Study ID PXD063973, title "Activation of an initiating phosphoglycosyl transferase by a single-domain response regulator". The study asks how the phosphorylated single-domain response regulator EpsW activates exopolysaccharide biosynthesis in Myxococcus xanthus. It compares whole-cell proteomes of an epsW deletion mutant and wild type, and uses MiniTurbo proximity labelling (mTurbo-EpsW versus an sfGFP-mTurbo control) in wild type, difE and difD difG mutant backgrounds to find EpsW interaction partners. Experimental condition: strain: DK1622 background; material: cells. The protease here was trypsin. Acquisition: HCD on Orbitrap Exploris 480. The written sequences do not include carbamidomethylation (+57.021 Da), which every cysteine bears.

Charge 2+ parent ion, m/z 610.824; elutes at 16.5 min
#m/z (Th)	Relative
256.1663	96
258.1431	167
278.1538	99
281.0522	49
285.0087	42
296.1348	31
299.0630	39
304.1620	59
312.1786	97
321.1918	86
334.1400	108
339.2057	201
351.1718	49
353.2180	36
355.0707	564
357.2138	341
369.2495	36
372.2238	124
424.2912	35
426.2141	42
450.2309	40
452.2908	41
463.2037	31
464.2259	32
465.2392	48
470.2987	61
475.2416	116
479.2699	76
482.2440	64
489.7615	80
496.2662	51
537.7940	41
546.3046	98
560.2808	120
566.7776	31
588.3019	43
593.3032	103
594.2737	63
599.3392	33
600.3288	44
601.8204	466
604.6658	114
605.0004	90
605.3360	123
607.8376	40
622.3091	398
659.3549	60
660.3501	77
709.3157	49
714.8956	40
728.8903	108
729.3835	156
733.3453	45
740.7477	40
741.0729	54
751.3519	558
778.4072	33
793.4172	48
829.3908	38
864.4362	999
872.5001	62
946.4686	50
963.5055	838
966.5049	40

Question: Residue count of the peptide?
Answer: Residue count: 9.

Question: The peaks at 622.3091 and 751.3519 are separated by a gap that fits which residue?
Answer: The gap is 129.0428, which matches glutamate (E), residue mass 129.0426.

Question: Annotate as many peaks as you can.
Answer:
* 312.1786 = y2 +HR
* 475.2416 = y3 +Y
* 622.3091 = y4 +F
* 751.3519 = y5 +E
* 864.4362 = y6 +L
* 963.5055 = y7 +V
* 546.3046 = y8²⁺ +K
* 258.1431 = b2 +EK
* 357.2138 = b3 +V
* 470.2987 = b4 +L
* 599.3392 = b5 +E
* 733.3453 = y5-H2O
* 537.7940 = y8-NH3²⁺
* 339.2057 = b3-H2O
* 452.2908 = b4-H2O
* 729.3835 = b6-NH3
* 601.8204 = p-H2O²⁺

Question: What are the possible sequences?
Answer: EKVLEFYHR
Reliability: 0.99

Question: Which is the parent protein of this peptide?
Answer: Peptidase, M16 (Pitrilysin) family (MXAN_1141, Q1DD72), residues 236 to 244.

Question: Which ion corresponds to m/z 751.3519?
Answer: At m/z 751.3519 the ion is y5, which denotes the last 5 residues (EFYHR), charge 1+.

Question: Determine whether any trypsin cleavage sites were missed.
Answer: 1, namely after K2.

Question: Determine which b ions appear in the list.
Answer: b2, b3, b4 and b5.